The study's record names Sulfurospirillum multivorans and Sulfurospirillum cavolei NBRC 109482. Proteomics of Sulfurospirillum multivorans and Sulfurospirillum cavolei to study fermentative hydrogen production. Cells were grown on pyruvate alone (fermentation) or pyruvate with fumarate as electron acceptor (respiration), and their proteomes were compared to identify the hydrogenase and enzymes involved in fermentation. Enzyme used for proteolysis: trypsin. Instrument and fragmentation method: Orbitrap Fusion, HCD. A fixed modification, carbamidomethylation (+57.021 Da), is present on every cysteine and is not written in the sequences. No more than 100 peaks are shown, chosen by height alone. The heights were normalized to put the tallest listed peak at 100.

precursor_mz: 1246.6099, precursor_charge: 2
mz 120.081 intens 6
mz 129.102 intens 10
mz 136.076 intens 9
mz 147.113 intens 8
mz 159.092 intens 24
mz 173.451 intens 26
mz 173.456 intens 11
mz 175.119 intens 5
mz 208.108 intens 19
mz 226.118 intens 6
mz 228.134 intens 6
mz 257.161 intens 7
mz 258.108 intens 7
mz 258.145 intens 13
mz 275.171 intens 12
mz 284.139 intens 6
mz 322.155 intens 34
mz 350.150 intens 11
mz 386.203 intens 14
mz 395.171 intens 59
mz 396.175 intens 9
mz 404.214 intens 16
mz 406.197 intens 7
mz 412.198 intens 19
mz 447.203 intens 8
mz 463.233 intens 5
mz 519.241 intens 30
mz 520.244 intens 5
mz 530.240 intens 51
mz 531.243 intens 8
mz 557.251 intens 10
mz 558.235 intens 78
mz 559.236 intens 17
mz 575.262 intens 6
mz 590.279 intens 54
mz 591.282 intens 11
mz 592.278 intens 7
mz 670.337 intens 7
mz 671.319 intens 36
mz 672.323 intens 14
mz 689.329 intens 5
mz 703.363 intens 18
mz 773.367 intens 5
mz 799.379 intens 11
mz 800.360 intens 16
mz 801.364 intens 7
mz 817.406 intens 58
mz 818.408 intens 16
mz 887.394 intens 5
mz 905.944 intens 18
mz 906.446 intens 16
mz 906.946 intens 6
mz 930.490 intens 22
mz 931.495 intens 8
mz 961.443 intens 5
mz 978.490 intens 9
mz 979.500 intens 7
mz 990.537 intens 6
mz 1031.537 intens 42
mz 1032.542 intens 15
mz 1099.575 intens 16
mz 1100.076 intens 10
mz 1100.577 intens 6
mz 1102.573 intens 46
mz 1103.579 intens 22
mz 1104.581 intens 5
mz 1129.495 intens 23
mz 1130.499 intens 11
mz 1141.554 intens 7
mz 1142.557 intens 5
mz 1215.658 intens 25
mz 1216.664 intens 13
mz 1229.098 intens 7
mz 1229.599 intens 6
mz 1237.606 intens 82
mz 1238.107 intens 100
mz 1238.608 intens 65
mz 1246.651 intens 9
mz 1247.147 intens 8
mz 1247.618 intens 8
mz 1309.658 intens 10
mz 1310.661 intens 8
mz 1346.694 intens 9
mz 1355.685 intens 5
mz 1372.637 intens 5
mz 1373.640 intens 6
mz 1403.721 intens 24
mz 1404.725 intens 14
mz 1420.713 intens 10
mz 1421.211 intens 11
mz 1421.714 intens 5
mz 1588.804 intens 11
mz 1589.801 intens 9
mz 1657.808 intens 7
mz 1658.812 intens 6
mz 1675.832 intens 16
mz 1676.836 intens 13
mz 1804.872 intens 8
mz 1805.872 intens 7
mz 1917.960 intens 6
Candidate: QPWYLESGQGMIATINIADEQK
Estimated probability: 99%
Calculated mass: 2491.2053 Da
Share of listed intensity explained: 80%
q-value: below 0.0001
Neutral mass: 2491.205 Da
Fragment annotation:
129.102 y1-H2O
136.076 Y immonium
147.113 y1
159.092 W immonium
208.108 b2-H2O
226.118 b2
228.134 internal-IN
257.161 y2-H2O
258.108 internal-EQ
258.145 y2-NH3
275.171 y2
284.139 internal-PW
322.155 internal-WY-CO
350.150 internal-WY
386.203 y3-H2O
395.171 b3-NH3
396.175 b3-NH3 13C
404.214 y3
406.197 internal-YLE
412.198 b3
447.203 internal-PWY
463.233 internal-WYL
519.241 y4
520.244 y4 13C
557.251 b4-H2O
558.235 b4-NH3
559.236 b4-NH3 13C
575.262 b4
590.279 y5
591.282 y5 13C
592.278 internal-WYLE
670.337 b5-H2O
671.319 b5-NH3
672.323 b5-NH3 13C
689.329 internal-PWYLE
703.363 y6
799.379 b6-H2O
800.360 b6-NH3
801.364 b6-NH3 13C
817.406 y7
818.408 y7 13C
887.394 b7-NH3
930.490 y8
931.495 y8 13C
961.443 b8
1031.537 y9
1032.542 y9 13C
1102.573 y10
1103.579 y10 13C
1104.581 y10 13C2
1129.495 b10-NH3
1130.499 b10-NH3 13C
1215.658 y11
1216.664 y11 13C
1237.606 parent-H2O 2+
1238.107 parent-H2O 2+ 13C
1238.608 parent-H2O 2+ 13C2
1346.694 y12
1372.637 b12-H2O
1373.640 b12-H2O 13C
1403.721 y13
1404.725 y13 13C
1588.804 y15
1589.801 y15 13C
1657.808 b15-H2O
1658.812 b15-H2O 13C
1804.872 y17
1805.872 y17 13C
1917.960 y18